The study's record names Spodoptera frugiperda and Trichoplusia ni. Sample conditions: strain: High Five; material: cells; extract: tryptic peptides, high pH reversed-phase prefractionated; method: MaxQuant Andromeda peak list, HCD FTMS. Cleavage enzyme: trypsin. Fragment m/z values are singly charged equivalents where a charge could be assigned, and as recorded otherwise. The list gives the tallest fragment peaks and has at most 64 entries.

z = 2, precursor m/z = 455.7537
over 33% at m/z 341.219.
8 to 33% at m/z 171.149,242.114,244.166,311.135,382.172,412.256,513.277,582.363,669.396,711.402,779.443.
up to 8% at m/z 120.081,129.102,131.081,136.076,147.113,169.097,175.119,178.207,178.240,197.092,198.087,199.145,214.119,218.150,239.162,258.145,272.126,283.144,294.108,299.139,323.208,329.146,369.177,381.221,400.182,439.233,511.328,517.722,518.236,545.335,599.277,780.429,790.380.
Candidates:
1) [Acetyl]-AQSAVAPPK, high
Molecular formula: C40H67N11O13; Mass error: +0.9 ppm; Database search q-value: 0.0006; Protein: Mitochondrial 2-oxoglutarate/malate carrier protein (LOC113497226, A0A7E5VVW4); Species: Trichoplusia ni
Explained peaks:
341.219 → y3
669.396 → y7
244.166 → y2
412.256 → y4
779.443 → y8-18
311.135 → b3-18
382.172 → b4-18
242.114 → b2
582.363 → y6
511.328 → y5
400.182 → b4
129.102 → y1-18
147.113 → y1
780.429 → y8-17
169.097 → int AP
323.208 → y3-18
329.146 → b3
214.119 → a2
258.145 → int SAV